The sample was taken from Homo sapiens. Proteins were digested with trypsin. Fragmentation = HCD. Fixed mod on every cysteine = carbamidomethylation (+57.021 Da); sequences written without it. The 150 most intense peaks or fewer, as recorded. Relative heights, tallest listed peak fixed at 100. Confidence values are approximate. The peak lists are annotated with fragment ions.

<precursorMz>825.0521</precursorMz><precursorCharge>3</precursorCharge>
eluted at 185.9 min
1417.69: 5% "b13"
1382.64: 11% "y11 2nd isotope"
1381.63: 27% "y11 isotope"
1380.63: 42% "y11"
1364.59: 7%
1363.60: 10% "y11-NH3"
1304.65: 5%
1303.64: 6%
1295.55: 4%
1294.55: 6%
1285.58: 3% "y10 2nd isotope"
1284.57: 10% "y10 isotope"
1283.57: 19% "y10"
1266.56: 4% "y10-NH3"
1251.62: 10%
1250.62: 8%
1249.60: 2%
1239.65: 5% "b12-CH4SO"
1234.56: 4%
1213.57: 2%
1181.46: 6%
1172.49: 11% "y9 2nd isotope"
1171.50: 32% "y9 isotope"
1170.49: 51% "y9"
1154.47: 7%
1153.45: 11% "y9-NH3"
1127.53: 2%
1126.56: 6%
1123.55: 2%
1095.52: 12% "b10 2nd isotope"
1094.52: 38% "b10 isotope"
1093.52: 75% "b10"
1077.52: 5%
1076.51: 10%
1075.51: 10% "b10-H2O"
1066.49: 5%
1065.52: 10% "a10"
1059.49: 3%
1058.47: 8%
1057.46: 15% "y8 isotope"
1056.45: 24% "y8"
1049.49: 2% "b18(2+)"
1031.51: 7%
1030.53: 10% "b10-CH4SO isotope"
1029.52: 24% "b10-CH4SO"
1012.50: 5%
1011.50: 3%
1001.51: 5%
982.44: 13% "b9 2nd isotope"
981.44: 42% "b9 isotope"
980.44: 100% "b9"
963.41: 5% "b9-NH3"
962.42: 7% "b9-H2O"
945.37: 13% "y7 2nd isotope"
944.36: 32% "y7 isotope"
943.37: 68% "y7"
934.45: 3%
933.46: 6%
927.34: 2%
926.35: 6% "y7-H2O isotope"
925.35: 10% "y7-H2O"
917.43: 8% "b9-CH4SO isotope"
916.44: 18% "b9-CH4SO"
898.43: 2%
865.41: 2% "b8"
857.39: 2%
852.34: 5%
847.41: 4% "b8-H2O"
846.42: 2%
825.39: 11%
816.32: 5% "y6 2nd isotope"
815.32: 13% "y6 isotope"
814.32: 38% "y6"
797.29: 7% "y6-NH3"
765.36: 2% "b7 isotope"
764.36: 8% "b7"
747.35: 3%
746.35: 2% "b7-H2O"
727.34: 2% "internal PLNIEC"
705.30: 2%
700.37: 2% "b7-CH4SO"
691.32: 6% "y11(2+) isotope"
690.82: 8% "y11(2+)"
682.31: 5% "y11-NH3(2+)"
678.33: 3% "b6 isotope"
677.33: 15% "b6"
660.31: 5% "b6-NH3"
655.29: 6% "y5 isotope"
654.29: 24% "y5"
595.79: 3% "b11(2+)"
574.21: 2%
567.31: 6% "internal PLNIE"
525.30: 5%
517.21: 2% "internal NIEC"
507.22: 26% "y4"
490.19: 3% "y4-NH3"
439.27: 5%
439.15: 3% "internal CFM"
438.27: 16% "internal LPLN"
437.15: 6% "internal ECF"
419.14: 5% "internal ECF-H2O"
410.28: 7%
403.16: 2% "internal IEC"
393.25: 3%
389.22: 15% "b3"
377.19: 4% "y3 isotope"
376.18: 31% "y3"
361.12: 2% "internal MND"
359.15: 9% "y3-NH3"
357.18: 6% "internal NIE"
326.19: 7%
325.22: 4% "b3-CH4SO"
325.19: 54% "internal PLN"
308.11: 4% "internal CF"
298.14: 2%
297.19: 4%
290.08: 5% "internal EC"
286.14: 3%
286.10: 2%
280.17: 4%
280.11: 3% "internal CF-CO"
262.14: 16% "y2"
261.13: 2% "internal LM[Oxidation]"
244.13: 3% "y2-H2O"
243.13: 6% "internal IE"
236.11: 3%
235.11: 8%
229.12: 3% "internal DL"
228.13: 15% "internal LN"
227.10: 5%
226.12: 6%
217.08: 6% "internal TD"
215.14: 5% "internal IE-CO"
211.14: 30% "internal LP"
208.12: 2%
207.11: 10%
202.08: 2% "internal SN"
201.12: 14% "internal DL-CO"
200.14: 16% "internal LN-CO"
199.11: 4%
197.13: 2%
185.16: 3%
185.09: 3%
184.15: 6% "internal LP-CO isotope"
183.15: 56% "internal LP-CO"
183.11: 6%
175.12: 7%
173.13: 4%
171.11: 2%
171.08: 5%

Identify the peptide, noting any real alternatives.
KLM[Oxidation]SSNSTDLPLNIECFMNDK
Certainty: confident, 99%
Alternative assignments: -